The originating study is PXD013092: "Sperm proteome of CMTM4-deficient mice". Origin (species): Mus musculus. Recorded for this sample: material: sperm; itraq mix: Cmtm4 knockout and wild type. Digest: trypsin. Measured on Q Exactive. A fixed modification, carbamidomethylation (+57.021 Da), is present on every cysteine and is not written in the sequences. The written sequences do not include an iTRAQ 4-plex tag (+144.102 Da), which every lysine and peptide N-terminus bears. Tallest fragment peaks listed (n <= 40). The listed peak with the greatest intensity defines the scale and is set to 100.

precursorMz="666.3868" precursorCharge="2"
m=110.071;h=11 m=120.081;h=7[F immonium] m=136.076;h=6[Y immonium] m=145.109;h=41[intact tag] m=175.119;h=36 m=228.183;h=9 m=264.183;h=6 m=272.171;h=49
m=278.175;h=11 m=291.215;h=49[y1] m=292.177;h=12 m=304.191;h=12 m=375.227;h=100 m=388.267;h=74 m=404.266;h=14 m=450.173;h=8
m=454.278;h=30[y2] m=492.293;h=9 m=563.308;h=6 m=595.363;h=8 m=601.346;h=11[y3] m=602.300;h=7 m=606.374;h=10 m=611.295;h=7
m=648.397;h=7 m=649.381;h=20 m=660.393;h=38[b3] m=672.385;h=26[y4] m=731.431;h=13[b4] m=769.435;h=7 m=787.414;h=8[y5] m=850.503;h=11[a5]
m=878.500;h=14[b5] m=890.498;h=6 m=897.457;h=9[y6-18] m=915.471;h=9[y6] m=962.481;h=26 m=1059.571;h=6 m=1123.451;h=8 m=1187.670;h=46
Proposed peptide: KQDAFYK - secure, 99%
Modifications: only the fixed ones
Elemental formula: C54[13C]9H98N13[15N]3O15
Monoisotopic mass: 1330.7611 Da
Error: -1.5 ppm
Explained intensity: 34%
Bond coverage: 6 of 6
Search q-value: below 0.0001
From protein: MICOS complex subunit Mic19 (Chchd3, Q9CRB9)
Protein positions: 136-142
Neutral mass: 1330.759 Da
Stretches of unproven order: none